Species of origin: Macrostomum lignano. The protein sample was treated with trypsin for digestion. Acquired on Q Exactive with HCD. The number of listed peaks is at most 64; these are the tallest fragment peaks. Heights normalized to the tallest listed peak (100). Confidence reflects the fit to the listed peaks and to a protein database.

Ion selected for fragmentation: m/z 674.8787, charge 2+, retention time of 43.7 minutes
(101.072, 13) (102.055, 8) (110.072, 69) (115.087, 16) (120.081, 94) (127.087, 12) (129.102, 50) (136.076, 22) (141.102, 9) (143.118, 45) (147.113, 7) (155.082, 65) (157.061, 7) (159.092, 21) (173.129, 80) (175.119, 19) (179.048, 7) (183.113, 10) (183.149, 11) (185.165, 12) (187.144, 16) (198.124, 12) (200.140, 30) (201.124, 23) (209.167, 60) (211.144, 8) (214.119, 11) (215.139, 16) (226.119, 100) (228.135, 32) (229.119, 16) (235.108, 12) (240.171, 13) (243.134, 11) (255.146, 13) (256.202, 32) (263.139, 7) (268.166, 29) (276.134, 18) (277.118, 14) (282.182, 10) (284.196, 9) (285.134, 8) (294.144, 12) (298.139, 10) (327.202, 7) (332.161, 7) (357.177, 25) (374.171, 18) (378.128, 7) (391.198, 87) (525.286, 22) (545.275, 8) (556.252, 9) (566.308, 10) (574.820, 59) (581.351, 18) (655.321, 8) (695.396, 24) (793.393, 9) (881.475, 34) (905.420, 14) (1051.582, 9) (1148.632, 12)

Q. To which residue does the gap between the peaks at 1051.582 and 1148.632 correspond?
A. With a residue mass of 97.053, proline (P) matches the gap of 97.050.

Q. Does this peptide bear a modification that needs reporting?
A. No modification to report.

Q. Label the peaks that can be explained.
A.
- 173.129: a2+
- 110.072: H immonium
- 574.820: y10++
- 881.475: y7+
- 268.166: internal LPG
- 695.396: y6+
- 201.124: b2+
- 159.092: W immonium
- 581.351: y5+
- 255.146: y2+
- 1148.632: y10+
- 566.308: y10-NH3++
- 183.113: b2-H2O+
- 1051.582: y9+

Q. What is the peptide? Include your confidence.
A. SLPGIWNGLRHV
Conf.: 99%

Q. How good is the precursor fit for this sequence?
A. From the calculated m/z, 674.8779, an error of +1.3 ppm follows.